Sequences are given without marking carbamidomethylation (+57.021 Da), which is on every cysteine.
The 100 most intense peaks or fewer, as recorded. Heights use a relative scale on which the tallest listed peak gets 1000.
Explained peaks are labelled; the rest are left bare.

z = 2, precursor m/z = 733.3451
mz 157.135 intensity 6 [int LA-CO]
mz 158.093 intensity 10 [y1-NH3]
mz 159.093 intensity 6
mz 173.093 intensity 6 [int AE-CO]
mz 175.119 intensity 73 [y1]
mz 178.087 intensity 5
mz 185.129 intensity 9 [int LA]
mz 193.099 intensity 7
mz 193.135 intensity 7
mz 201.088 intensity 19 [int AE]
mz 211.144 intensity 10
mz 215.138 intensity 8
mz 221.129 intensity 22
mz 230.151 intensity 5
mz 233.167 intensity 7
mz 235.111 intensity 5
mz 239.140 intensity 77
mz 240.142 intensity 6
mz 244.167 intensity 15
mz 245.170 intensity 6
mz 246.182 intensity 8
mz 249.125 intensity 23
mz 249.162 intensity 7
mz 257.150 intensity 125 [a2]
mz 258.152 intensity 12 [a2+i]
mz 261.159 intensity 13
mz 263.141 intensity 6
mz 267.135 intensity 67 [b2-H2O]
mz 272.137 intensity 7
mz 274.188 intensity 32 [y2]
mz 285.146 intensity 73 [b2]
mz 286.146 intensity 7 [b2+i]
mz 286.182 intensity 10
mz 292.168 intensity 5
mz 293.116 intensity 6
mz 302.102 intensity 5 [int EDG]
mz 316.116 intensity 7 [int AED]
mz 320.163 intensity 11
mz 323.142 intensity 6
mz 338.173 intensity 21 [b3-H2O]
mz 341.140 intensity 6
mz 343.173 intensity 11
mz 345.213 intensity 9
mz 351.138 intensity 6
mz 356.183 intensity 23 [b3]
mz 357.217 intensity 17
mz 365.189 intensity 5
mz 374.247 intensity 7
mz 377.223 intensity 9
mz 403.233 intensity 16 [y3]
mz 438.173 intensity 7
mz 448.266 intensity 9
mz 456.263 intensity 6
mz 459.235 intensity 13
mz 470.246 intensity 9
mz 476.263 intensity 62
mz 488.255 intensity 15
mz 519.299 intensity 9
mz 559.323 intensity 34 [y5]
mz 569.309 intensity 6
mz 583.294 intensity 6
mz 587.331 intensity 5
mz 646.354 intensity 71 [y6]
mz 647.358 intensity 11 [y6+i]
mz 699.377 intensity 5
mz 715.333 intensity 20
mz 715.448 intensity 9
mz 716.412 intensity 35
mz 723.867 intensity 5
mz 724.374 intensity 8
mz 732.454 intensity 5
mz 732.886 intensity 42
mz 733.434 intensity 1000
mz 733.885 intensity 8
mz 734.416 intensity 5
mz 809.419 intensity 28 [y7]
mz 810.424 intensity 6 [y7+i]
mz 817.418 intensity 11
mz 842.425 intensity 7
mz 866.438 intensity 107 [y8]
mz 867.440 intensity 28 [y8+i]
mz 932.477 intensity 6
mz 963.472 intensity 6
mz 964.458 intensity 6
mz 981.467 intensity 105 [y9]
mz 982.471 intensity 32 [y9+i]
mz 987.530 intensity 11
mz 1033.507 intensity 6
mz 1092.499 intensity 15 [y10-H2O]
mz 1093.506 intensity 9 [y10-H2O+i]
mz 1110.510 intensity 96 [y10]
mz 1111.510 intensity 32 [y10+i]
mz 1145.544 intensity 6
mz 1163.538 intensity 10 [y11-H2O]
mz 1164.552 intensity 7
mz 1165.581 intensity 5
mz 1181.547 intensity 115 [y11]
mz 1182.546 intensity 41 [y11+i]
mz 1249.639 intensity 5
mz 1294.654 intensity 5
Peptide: (ac)-ELAEDGYSGVEVR (tentative)
Observed mass: 1464.676 Da

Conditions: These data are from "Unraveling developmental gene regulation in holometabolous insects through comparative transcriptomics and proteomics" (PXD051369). organism=Bombyx mori. Experimental condition: material: whole animal; time: pupa, day 3 post-pupation; stage: pupa. Protein digestion was performed with trypsin. The peptide ions were fragmented by HCD; the mass spectrometer was Orbitrap Exploris 480.